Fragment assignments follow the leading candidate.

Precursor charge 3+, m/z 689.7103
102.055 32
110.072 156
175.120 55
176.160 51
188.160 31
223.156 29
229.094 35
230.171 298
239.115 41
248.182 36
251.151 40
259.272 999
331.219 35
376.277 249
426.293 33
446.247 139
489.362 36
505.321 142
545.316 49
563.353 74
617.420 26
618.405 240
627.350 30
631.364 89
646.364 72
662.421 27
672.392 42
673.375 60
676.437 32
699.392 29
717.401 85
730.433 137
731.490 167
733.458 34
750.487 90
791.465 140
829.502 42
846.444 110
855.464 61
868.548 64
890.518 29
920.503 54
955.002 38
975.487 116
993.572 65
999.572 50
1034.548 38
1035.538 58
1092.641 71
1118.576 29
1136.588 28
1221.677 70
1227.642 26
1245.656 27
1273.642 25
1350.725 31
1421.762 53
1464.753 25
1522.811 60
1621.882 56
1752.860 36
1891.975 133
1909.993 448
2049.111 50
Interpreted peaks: 102.055 is immonium E | 175.120 is y1 | 230.171 is whole tag | 331.219 is b1 | 446.247 is b2 | 545.316 is b3 | 646.364 is b4 | 662.421 is y3-17 | 699.392 is b5-18 | 717.401 is b5 | 733.458 is y4-17 | 750.487 is y4 | 846.444 is b6 | 975.487 is b7 | 993.572 is y6 | 1092.641 is y7 | 1221.677 is y8 | 1350.725 is y9 | 1421.762 is y10 | 1522.811 is y11 | 1621.882 is y12
Call: [TMT6plex]-TDVTAEEVNEAFK[TMT6plex]R
P(correct): 0.99
Alternative assignments: none found
Modified residues: a TMT 6/10/11-plex tag on the N-terminus and a TMT 6/10/11-plex tag on K13; Formula: C84[13C]8H149N21[15N]2O30; Mass error: +2.0 ppm; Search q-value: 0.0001; From protein: Glyceraldehyde-3-phosphate dehydrogenase 2 (gapB, O34425); Position in protein: 250-263; Stretches of unproven order: N9-E10, A11-K13

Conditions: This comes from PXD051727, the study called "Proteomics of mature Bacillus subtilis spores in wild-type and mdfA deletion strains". The origin of the sample is Bacillus subtilis PY79. Sample conditions: strain: PY79; material: mature spores; extract: high pH reversed-phase peptide fraction; fraction: 3. The peptides come from proteins digested with trypsin. Measured on Orbitrap Fusion.